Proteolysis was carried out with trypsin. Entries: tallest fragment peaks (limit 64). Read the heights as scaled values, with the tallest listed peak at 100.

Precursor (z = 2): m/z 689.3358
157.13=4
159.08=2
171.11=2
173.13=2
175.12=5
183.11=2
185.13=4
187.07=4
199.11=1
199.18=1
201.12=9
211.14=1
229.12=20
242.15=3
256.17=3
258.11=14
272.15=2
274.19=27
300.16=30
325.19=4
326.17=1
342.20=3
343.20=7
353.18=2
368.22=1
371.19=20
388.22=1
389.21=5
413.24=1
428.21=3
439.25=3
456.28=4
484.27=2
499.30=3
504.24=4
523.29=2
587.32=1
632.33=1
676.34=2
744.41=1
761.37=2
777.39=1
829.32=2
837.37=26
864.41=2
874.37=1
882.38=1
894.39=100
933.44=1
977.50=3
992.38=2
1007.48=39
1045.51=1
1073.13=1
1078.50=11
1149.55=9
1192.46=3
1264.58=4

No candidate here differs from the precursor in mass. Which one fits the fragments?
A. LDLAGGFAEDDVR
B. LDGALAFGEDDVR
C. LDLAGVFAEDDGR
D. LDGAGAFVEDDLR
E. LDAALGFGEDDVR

Best fit: E
Per candidate, the matched b and y ions number 9 for A, 8 for B, 6 for C, 4 for D and 14 for E.

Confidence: 0.99
Peak identities: y8 894.39 | y9 1007.48 | b3 300.16 | y2 274.19 | y7 837.37 | b2 229.12 | b4 371.19 | internal DAA 258.11 | y10 1078.50 | y11 1149.55 | a2 201.12 | a4 343.20 | y1 175.12 | y3 389.21 | a5 456.28 | internal AL 185.13 | y12 1264.58 | internal DA 187.07 | y4 504.24 | internal AL-CO 157.13 | internal AAL 256.17 | internal ALG 242.15 | internal LG 171.11 | b6-H2O 523.29 | b5 484.27 | b4-H2O 353.18